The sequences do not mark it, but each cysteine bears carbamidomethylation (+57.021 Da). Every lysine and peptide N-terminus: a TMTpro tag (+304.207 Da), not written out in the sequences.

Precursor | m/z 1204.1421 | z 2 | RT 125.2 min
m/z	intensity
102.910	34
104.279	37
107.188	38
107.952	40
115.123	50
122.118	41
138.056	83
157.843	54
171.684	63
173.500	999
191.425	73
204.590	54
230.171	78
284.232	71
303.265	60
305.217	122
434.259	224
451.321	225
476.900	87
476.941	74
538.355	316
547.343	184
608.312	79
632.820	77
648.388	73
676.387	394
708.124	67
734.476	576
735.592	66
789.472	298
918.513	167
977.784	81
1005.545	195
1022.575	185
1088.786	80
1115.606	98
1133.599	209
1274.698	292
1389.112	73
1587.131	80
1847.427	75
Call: ELEIESQPGEEQPVSK
Confidence: firm
PTMs: only the fixed ones
Chemical formula: C92[13C]14H173N21[15N]4O37
Matched intensity: 53%
Protein: U3 small nucleolar RNA-associated protein 6 homolog (Utp6, Q8VCY6)
Protein's organism: Mus musculus
Order taken from the database: P8-Q12, P13-V14
Annotation:
305.217	tag ion
434.259	b1
451.321	y1
538.355	y2
547.343	b2
648.388	a3
676.387	b3
734.476	y4
789.472	b4
918.513	b5
1005.545	b6
1133.599	b7
1274.698	y9

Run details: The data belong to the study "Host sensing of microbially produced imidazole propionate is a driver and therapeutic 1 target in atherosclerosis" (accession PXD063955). Sample from Mus musculus. Peptides were produced with trypsin as the protease. Fragmentation was carried out by HCD, with Orbitrap Fusion as the instrument.